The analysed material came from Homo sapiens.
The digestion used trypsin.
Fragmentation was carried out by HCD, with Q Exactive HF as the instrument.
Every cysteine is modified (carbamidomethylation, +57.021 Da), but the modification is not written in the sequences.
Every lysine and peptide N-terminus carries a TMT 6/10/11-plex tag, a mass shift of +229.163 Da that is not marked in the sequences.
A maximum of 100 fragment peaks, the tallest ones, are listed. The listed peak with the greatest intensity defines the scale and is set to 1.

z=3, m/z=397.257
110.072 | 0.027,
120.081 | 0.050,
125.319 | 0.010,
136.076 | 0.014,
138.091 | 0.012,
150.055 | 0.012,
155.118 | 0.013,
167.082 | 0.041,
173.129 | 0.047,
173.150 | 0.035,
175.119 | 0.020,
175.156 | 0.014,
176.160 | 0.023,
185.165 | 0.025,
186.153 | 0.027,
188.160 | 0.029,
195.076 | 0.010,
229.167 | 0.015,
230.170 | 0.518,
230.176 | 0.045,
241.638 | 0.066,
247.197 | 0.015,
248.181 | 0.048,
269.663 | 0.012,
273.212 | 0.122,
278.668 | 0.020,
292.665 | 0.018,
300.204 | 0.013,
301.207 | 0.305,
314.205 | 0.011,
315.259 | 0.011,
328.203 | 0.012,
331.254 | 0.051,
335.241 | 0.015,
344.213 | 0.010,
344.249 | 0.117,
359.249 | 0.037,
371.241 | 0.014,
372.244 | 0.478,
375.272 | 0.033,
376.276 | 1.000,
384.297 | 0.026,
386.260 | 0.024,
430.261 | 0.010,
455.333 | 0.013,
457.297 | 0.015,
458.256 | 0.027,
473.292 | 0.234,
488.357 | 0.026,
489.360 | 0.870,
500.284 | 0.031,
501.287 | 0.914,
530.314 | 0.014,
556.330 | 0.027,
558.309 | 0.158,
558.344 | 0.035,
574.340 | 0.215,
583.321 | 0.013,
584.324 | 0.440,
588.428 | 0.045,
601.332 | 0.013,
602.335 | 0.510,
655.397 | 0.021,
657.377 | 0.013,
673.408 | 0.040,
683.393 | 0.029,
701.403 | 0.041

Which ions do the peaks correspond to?
230.170 intact tag; 273.212 a1; 301.207 b1; 314.205 int(TVL); 344.249 a2; 359.249 y1-17; 372.244 b2; 376.276 y1; 473.292 a3; 489.360 y2; 501.287 b3; 574.340 a4; 584.324 b4-18; 588.428 y3; 602.335 b4; 673.408 a5; 683.393 b5-18; 701.403 b5

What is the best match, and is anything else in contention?
AAETVLK
Certainty: very high, 99%

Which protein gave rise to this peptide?
Methionine--tRNA ligase, cytoplasmic (MARS1, P56192), residues 185 to 191.

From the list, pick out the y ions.
y1, y2 and y3.